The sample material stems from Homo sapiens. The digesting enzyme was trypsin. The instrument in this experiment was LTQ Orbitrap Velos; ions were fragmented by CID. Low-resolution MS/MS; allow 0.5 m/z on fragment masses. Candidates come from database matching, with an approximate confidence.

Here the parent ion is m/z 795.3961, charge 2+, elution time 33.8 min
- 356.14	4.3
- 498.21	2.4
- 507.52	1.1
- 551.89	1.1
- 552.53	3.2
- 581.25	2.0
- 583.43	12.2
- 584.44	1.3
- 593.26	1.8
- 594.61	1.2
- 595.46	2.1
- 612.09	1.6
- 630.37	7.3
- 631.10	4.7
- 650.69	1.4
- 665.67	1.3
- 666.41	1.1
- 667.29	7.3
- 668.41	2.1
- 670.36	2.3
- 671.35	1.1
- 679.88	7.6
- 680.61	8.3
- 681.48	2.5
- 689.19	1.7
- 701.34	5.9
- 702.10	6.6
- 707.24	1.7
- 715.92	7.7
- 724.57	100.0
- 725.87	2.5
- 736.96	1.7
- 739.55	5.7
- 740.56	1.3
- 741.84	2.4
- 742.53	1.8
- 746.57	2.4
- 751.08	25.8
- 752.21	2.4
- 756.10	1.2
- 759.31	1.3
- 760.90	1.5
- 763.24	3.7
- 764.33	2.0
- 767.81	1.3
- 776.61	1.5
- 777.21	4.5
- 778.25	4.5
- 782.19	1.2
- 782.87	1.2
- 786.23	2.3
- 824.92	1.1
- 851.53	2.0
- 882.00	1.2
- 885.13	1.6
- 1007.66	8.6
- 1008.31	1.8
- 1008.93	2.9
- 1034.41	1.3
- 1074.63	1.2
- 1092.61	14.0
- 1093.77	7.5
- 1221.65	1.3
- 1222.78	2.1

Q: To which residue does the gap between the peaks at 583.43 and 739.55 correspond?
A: Gap of 156.12 observed, consistent with residue mass 156.10 for arginine (R).

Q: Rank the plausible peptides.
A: AAPEEPQQRPPEAVA
Chance of being right: 99%
Not ruled out: -

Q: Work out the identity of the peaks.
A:
m/z 583.43: y6
m/z 739.55: y7
m/z 1092.61: y10
m/z 724.57: y13++
m/z 498.21: b5
m/z 595.46: b6
m/z 851.53: b8
m/z 1007.66: b9
m/z 751.08: b14++ or y14-H2O++
m/z 584.44: y6 M+1
m/z 740.56: y7 M+1
m/z 1093.77: y10 M+1